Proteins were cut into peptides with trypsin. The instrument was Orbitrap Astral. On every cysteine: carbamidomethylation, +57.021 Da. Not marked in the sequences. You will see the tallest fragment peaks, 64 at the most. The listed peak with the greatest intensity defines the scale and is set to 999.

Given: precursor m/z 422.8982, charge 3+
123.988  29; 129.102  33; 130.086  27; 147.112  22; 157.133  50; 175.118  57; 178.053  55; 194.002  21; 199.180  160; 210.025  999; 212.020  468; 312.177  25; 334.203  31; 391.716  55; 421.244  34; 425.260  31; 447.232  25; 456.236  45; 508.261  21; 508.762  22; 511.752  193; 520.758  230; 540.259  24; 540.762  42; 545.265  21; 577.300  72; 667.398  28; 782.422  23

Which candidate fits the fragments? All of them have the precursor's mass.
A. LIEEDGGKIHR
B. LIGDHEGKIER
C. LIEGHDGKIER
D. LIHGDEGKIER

Pick A, LIEEDGGKIHR.

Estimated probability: 99%
Fragment ions:
175.118 → y1
199.180 → a2
312.177 → y2
334.203 → y6^2
391.716 → y7^2
425.260 → y3
447.232 → y8-H2O^2
456.236 → y8^2
511.752 → y9-H2O^2
520.758 → y9^2
577.300 → y10^2
667.398 → y6
782.422 → y7